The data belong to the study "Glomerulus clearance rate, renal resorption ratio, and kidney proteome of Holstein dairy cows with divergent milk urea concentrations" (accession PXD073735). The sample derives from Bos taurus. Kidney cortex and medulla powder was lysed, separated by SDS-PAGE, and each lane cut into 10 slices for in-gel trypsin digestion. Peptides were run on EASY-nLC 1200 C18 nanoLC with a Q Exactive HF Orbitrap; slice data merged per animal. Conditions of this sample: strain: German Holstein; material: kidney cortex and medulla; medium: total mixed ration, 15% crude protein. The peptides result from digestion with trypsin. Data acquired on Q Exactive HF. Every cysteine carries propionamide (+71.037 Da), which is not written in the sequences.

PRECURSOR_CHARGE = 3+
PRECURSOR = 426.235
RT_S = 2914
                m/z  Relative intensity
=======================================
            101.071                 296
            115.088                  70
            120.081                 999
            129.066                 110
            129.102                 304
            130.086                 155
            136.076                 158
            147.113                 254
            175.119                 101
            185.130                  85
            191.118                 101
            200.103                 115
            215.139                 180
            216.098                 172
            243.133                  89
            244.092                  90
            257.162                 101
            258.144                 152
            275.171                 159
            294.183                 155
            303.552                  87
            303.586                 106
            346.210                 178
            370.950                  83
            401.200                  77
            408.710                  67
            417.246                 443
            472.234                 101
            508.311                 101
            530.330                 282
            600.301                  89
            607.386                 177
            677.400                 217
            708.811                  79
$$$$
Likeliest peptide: LESAAQFLAAQK
Confidence in the match: 0.99
PTMs: none | Molecular formula: C57H93N15O18 | Calculated mass: 1275.6823 Da | Explained intensity: 72% | Bonds covered: 9 of 11 | Protein: Protoporphyrinogen oxidase (PPOX, P56602)
Ion assignments: Imm-Q = 101.07, Imm-F = 120.08, y1-H2O = 129.10, y1-NH3 = 130.09, y1 = 147.11, internal LA = 185.13, internal AQ = 200.10, a2 = 215.14, b2 = 243.13, y2-H2O = 257.16, y2-NH3 = 258.14, y2 = 275.17, y3 = 346.21, b4 = 401.20, y4 = 417.25, b5 = 472.23, y5 = 530.33, b6 = 600.30, y6 = 677.40